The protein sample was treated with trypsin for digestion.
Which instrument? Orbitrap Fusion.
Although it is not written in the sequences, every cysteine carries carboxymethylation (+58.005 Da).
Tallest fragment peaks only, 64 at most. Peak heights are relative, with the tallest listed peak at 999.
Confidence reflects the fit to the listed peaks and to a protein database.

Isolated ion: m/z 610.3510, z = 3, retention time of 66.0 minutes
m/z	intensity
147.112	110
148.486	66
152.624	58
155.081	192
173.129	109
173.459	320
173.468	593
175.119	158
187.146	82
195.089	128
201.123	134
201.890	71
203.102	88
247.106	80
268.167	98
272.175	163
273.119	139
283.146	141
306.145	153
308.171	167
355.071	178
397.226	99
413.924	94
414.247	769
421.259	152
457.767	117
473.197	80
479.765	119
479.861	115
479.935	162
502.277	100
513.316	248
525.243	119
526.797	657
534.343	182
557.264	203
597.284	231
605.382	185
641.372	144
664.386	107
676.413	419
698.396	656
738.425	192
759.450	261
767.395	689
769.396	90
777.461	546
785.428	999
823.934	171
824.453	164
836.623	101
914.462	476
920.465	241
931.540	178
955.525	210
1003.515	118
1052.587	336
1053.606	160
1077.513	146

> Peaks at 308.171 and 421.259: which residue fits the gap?
Between the peaks lies a gap of 113.088, matching leucine or isoleucine (L/I), for which the residue mass is 113.084.

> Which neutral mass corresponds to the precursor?
With 1.00728 as the proton mass, (m/z − 1.00728) × 3 = 1828.031 Da.

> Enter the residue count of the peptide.
It contains 19 residues.

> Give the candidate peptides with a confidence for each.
{"GHLLLAATPGLSGQVPAAR": "99%"}

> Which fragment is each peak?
{"175.119": "y1", "414.247": "y4", "513.316": "y5", "641.372": "y6", "698.396": "y7", "785.428": "y8", "955.525": "y10", "1052.587": "y11", "526.797": "y11²⁺", "195.089": "b2", "308.171": "b3", "421.259": "b4", "534.343": "b5", "605.382": "b6", "676.413": "b7", "777.461": "b8", "931.540": "b10", "397.226": "y4-NH3", "759.450": "b8-H2O", "155.081": "internal PG", "173.129": "internal LS-CO", "201.123": "internal LS", "268.167": "internal PGL", "273.119": "internal SGQ"}

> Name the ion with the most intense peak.
m/z 785.428: y8, the last 8 residues (SGQVPAAR), charge 1+.

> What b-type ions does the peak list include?
b2, b3, b4, b5, b6, b7, b8 and b10.